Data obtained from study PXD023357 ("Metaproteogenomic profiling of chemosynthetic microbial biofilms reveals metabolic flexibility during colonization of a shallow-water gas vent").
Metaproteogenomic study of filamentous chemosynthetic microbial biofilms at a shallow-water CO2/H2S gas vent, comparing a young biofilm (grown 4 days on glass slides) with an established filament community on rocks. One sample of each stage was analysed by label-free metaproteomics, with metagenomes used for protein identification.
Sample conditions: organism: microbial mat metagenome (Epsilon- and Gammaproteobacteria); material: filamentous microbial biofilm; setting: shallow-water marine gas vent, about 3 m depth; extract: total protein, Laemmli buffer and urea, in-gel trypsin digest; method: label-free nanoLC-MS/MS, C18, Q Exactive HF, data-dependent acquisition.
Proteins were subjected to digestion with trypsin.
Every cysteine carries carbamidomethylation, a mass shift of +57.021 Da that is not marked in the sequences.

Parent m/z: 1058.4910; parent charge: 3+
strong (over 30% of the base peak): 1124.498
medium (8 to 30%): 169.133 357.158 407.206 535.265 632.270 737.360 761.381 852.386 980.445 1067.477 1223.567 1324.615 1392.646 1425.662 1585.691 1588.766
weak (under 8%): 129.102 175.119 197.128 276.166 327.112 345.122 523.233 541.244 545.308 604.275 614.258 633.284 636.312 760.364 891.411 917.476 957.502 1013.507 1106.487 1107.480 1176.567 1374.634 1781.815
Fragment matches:
m/z 169.133: int(PV-CO)
m/z 175.119: y1
m/z 197.128: int(PV)
m/z 276.166: y2
m/z 357.158: int(PVC)
m/z 407.206: y3
m/z 535.265: y5
m/z 604.275: a7
m/z 614.258: b7-H2O
m/z 632.270: b7
m/z 633.284: int(PGVYSE)
m/z 636.312: y6
m/z 737.360: y7
m/z 760.364: b8
m/z 852.386: y8
m/z 891.411: y17++
m/z 980.445: y9
m/z 1013.507: b11
m/z 1067.477: y10
m/z 1106.487: y11-H2O
m/z 1107.480: y11-NH3
m/z 1124.498: y11
m/z 1176.567: b12
m/z 1223.567: y12
m/z 1324.615: y13
m/z 1374.634: b14-H2O
m/z 1392.646: b14
m/z 1425.662: y14
m/z 1585.691: y15
m/z 1588.766: b16
m/z 1781.815: y17
Best match: ASGMEGVKPGVYSEPVCTTVGSQDTTGAMTR - very high
Modifications: only the fixed ones
Formula: C130H213N37O49S3
Monoisotopic mass: 3172.4475 Da
Precursor mass error: +1.2 ppm
Matched intensity: 87%
Backbone bonds with an ion: 19 of 30
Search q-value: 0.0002